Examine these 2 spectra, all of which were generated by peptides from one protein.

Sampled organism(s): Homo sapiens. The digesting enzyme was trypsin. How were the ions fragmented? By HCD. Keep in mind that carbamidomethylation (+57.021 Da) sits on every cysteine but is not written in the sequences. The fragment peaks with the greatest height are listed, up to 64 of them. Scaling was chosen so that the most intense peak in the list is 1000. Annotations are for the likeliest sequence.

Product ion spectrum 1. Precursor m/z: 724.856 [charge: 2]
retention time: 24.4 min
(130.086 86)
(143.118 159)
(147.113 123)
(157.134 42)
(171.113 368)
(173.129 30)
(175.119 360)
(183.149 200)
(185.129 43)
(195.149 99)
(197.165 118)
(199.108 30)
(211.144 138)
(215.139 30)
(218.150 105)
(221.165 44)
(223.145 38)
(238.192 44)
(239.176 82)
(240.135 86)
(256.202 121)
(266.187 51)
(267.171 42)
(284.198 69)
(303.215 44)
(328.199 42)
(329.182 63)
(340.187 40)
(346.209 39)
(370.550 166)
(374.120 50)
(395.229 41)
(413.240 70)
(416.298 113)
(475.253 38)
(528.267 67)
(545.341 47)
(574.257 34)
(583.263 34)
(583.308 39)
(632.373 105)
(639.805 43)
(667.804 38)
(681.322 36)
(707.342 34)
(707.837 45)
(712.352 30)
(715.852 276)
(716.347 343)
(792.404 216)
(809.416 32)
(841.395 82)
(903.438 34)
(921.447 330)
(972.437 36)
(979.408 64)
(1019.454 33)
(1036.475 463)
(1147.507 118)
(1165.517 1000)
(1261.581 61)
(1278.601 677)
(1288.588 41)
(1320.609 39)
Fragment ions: 175.119: y1 | 303.215: y2 | 416.298: y3 | 545.341: y4 | 632.373: y5 | 792.404: y6 | 921.447: y7 | 1036.475: y8 | 1165.517: y9 | 583.263: y9²⁺ | 1278.601: y10 | 639.805: y10²⁺ | 171.113: b1 | 284.198: b2 | 413.240: b3 | 528.267: b4 | 903.438: y7-H2O | 1019.454: y8-NH3 | 1147.507: y9-H2O | 574.257: y9-H2O²⁺ | 1261.581: y10-NH3 | 266.187: b2-H2O | 267.171: b2-NH3 | 395.229: b3-H2O | 143.118: a1 | 256.202: a2 | 715.852: parent-H2O²⁺ | 716.347: parent-NH3²⁺ | 374.120: EDE internal
Peptide candidates:
* [Acetyl]-KLEDECSELKR 99%

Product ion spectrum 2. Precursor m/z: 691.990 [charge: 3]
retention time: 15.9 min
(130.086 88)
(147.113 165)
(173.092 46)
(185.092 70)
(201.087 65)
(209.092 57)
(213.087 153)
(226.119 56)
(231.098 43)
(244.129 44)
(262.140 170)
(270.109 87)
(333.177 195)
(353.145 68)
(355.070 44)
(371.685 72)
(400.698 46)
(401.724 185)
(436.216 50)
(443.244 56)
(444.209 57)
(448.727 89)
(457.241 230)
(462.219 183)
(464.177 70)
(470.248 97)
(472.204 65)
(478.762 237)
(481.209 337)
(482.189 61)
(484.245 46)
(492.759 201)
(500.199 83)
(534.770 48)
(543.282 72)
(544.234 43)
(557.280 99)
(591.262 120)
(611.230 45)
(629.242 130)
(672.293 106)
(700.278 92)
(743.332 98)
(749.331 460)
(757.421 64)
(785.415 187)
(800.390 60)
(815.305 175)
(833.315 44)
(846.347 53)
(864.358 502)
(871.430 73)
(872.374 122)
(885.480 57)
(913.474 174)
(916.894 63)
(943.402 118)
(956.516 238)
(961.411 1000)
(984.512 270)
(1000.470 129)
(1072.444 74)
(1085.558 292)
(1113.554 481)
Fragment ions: 147.113: y1 | 262.140: y2 | 333.177: y3 | 462.219: y4 | 591.262: y5 | 749.331: y7 | 864.358: y8 | 961.411: y9 | 481.209: y9²⁺ | 916.894: y16²⁺ | 785.415: b6 | 913.474: b7 | 457.241: b7²⁺ | 984.512: b8 | 492.759: b8²⁺ | 1113.554: b9 | 557.280: b9²⁺ | 130.086: y1-NH3 | 244.129: y2-H2O | 444.209: y4-H2O | 846.347: y8-H2O | 943.402: y9-H2O | 472.204: y9-H2O²⁺ | 1072.444: y10-H2O | 448.727: b7-NH3²⁺ | 484.245: b8-NH3²⁺ | 757.421: a6 | 885.480: a7 | 956.516: a8 | 1085.558: a9 | 173.092: AE-CO internal | 185.092: PD-CO internal | 201.087: AE internal | 213.087: PD internal | 231.098: TE internal | 270.109: PDG internal | 500.199: PDGTE internal | 544.234: Q[Deamidated]REE internal | 629.242: PDGTEE internal
Peptide candidates:
* LKQ[Deamidated]REEQAEPDGTEEADK 95%
* LKQREEQ[Deamidated]AEPDGTEEADK 5%

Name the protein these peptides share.
Myosin-7 (MYH7, P12883).